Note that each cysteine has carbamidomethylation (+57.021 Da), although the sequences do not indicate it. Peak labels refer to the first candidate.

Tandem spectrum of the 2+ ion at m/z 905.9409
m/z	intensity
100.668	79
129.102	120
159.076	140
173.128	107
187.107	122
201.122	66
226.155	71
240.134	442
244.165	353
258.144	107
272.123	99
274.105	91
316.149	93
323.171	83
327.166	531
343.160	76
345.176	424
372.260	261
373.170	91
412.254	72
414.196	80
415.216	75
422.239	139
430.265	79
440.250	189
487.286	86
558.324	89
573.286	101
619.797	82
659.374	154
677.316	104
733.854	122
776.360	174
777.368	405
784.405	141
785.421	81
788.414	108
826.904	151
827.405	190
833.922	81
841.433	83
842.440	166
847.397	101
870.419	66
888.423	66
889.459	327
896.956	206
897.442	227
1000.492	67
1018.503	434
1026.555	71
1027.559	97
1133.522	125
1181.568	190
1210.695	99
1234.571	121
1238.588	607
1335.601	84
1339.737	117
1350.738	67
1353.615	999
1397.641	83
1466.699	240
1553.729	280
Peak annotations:
244.17 y2 +PK
372.26 y3 +K
487.29 y4 +D
558.32 y5 +A
659.37 y6 +T
788.41 y7 +E
889.46 y8 +T
1018.50 y9 +E
1181.57 y10 +Y
1238.59 y11 +G
619.80 y11^2+
1353.62 y12 +D
677.32 y12^2+
1466.70 y13 +I
733.85 y13^2+
1553.73 y14 +S
777.37 y14^2+
826.90 y15^2+ +V
870.42 y16^2+ +S
159.08 b2 +AS
258.14 b3 +V
345.18 b4 +S
573.29 b6 +ID
129.10 y1-18
226.16 y2-18
1000.49 y9-18
1335.60 y12-18
240.13 b3-18
327.17 b4-18
440.25 b5-18
173.13 int(SI-28)
187.11 int(SV)
201.12 int(SI)
316.15 int(SID)
373.17 int(SIDG)
415.22 int(VSID)
827.41 y15^2+ M+1
Candidate: ASVSIDGYETETADKPK (99%)
Modified residues: none | Calculated monoisotopic mass: 1809.8632 Da | Precursor error: +2.2 ppm | Explained intensity: 74% | Bonds covered: 15 of 16 | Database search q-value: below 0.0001 | Protein: Translation initiation factor IF-2 (infB, A0A412YLZ5) | Residues: 75-91 | Protein's organism: Bacteroides intestinalis | Measured neutral mass: 1809.867 Da | Residues the ladder does not order: P16-K17

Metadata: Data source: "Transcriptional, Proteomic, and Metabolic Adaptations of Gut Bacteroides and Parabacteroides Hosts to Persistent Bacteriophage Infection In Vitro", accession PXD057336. Digestion: trypsin. Recorded with HCD fragmentation (instrument: Orbitrap Exploris 480).